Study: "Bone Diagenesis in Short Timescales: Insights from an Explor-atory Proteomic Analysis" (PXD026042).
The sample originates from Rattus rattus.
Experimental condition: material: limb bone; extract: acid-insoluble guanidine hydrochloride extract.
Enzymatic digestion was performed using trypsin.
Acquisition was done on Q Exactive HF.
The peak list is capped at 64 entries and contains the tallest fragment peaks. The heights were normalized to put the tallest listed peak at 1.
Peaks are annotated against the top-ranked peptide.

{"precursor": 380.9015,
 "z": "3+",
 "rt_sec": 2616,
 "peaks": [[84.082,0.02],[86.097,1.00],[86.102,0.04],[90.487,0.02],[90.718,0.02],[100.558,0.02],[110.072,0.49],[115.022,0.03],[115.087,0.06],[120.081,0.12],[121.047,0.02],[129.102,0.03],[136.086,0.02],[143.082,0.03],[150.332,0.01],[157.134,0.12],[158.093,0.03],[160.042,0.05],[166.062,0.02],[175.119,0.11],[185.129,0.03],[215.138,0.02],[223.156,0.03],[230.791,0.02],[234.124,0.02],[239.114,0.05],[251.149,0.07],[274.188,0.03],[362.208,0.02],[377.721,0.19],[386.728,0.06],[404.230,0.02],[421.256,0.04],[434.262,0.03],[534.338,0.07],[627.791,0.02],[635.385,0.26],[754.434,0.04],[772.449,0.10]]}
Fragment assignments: y1 +R (175.12), y2 +V (274.19), y3 +F (421.26), y4 +L (534.34), y5 +T (635.39), y6 +H (772.45), y6++ (386.73), b2 +LA (185.13), b8++ (434.26), y1-NH3 (158.09), y3-NH3 (404.23), y6-H2O (754.43), y6-H2O++ (377.72), a2 (157.13), int. AA-CO (115.09), int. AA (143.08), int. TL (215.14), int. LH-CO (223.16), int. HT (239.11), int. LH (251.15), int. TLF (362.21), immonium L/I (86.10), immonium H (110.07), immonium F (120.08)
Rank 1: LAALHTLFVR (very strong, 99%)
Calculated mass: 1139.6815 Da
Explained intensity: 90%
Cleavages seen: 7 of 9
Source protein: Eosinophil peroxidase (Epx, D3ZSY4)
Order not shown by the fragments: L1-A2, A3-L4